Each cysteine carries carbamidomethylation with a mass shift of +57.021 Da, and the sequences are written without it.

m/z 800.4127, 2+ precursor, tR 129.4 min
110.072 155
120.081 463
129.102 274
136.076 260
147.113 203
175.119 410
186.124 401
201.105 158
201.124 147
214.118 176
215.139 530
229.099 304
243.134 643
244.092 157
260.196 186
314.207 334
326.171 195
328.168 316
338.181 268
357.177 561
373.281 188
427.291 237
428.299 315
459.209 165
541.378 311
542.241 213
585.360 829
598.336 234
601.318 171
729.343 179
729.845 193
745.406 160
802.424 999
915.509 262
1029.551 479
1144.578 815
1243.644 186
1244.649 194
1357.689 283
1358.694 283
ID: IENVDNLGFFIYR
Assignment confidence: 99%
Precursor mass error: +1.0 ppm
Explained intensity: 60%
Backbone bonds with an ion: 10 of 12
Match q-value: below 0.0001
Protein: Integral membrane protein 2B (Itm2b, O89051)
Species: Mus musculus
Observed mass: 1598.811 Da
Order taken from the database: I1-E2, F10-I11
Fragment matches: 175.119 -> y1 +R | 338.181 -> y2 +Y | 598.336 -> y4 +FI | 745.406 -> y5 +F | 802.424 -> y6 +G | 915.509 -> y7 +L | 1029.551 -> y8 +N | 1144.578 -> y9 +D | 1243.644 -> y10 +V | 1357.689 -> y11 +N | 243.134 -> b2 +IE | 357.177 -> b3 +N | 215.139 -> a2 | 186.124 -> internal NV-CO | 214.118 -> internal NV | 244.092 -> internal EN | 120.081 -> Imm-F | 136.076 -> Imm-Y | 1244.649 -> y10 iso1 | 1358.694 -> y11 iso1

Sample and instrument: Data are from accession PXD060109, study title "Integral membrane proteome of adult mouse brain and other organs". The specimen is from Mus musculus. Digested with trypsin.